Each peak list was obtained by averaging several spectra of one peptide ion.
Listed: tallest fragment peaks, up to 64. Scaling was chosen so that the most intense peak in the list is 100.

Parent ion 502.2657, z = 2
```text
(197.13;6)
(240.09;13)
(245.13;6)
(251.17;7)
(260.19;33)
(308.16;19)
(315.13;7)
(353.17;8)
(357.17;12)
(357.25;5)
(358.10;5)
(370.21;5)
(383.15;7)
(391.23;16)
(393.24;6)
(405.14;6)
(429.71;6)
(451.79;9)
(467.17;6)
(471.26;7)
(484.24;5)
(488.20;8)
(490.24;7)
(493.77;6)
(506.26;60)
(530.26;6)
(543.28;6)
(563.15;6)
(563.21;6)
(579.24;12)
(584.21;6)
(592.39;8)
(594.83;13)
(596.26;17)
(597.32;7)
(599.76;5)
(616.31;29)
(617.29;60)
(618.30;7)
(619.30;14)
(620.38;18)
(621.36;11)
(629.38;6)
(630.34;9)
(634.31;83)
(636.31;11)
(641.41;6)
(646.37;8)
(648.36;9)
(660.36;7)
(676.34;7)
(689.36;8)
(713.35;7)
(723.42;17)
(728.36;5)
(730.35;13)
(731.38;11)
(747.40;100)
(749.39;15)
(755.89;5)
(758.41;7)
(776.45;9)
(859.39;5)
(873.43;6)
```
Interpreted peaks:
* 240.09 = b2-17
* 245.13 = y4-17^2+
* 260.19 = y2
* 353.17 = b3-17
* 357.17 = internal LQD
* 370.21 = b3
* 391.23 = y3
* 429.71 = y7-17^2+
* 506.26 = y4
* 596.26 = b5-17
* 616.31 = y5-18
* 617.29 = y5-17
* 634.31 = y5
* 730.35 = y6-17
* 747.40 = y6
What it could be:
- QQLQDMLK [high, 99%]
PTMs: none; Molecular formula: C42H74N12O14S; Explained intensity: 54%; Bonds covered: 5 of 7; Residues the ladder does not order: L7-K8

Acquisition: Source organism: Zea mays. Ion dissociation was performed by CID.